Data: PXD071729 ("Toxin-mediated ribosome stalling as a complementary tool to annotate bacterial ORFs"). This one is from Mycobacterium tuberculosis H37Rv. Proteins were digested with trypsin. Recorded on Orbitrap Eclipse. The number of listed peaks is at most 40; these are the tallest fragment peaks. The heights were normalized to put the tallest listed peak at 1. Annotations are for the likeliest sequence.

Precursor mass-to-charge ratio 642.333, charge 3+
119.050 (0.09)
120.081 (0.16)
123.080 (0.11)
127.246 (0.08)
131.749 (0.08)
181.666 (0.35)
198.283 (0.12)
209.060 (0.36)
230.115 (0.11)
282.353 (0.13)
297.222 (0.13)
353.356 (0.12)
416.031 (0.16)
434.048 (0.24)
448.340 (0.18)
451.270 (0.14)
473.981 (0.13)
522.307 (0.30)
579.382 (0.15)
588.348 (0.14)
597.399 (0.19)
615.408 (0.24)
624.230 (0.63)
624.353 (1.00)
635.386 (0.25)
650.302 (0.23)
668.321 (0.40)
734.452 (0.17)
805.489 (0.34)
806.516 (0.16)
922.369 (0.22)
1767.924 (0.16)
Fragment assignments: 120.081 (imm F) | 451.270 (y3) | 522.307 (y4) | 624.353 (y11^2) | 635.386 (y5) | 734.452 (y6) | 805.489 (y7) | 922.369 (b8)
Best hit: M[+15.9949]QPTGFEDVVAVIALYR
Assignment confidence: highly likely, 90%
Other candidates: nothing close
PTMs: oxidation on M1; Molecular formula: C87H137N21O26S; Cleavages seen: 7 of 16; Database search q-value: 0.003; Protein match: DNA polymerase III subunit alpha (dnaE1, P9WNT7); Location: 651-667; Protein's organism: Mycobacterium tuberculosis